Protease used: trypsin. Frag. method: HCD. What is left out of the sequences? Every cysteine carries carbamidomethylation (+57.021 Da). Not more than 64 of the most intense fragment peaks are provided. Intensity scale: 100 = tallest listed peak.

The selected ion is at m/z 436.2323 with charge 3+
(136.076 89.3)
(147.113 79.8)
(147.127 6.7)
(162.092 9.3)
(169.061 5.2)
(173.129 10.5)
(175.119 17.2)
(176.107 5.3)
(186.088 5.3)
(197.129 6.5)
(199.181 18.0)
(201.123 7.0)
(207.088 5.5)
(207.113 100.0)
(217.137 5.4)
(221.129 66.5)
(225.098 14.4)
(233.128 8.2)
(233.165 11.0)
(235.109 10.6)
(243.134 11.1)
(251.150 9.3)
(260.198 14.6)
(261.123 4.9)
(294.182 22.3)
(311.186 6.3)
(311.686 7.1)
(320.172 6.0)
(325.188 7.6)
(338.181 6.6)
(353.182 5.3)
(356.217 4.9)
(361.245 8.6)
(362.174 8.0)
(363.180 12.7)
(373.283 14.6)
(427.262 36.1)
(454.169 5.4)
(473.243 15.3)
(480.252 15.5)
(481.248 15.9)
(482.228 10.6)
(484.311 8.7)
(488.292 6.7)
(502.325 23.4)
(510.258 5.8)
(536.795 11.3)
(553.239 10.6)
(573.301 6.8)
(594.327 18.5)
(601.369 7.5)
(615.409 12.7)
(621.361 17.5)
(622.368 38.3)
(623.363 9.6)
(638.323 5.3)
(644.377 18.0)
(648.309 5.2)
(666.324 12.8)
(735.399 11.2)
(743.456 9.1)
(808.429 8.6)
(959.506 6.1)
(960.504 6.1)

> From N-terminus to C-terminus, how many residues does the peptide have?
Residues: 11.

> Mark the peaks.
* 147.113 = y1
* 207.113 = a2
* 235.109 = b2
* 294.182 = y2
* 311.186 = y5++
* 320.172 = ISH-H2O internal
* 338.181 = ISH internal
* 454.169 = SHND internal
* 480.252 = y8++
* 536.795 = y9++
* 621.361 = y5
* 735.399 = y6
* 959.506 = y8
* 960.504 = y8 isotope

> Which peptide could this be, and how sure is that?
SFISHNDVIFK, near certain

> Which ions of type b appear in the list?
b2.